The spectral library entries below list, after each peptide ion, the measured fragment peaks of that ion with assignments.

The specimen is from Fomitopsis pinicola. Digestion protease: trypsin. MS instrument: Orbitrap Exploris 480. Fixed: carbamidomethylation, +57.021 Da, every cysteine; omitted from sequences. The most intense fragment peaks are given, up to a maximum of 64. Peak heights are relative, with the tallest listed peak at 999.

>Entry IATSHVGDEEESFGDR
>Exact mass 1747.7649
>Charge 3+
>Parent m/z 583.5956
# mz  RA  Ion
120.07  110
120.08  426  F immonium
128.84  113
134.27  124
138.07  118
157.13  495  a2
158.96  240
160.71  138
174.42  118
174.60  115
175.12  552  y1
185.13  372  b2
226.54  999
226.57  588
237.14  160  int. HV
247.62  152  y4(2+)
247.78  113
288.20  449
326.15  448  int. TSH
347.17  374  y3
397.18  200  int. ATSH
494.24  364  y4
555.35  287
575.30  170
581.27  536  y5
688.79  222  y12(2+)
692.29  161
710.31  200  y6
711.31  204
783.33  147
809.85  188  y15-NH3(2+)
839.36  134  y7
880.41  283
1083.40  152
1122.41  144
1140.45  739  y10
1239.52  399  y11
1240.50  292
1776.17  184
Assignment confidence: 0.99

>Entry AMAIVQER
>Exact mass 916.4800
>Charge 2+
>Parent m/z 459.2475
# mz  RA  Ion
120.08  53
127.09  203
129.10  113
136.08  68
142.01  16
143.01  53
147.11  36
155.08  18
157.13  51
158.96  17
175.09  142  a2
175.12  115  y1
185.17  18
187.14  55
192.38  15
201.31  15
201.99  17
203.09  122  b2
204.00  21
213.16  29
226.54  192
226.57  45
232.01  42
233.02  37
237.13  18
249.99  999
250.02  104
262.98  200
265.98  32
268.00  374
273.99  18
274.12  60  b3
280.98  33
322.02  18
331.01  202
338.98  411
349.02  43
352.03  125
360.92  46
364.91  72
365.00  34
378.93  22
382.92  28
383.01  161
386.02  19
401.01  48
424.20  18
432.22  30  y3
488.17  20
531.29  155  y4
644.37  87  y5
705.34  47
715.41  232  y6
Assignment confidence: 0.98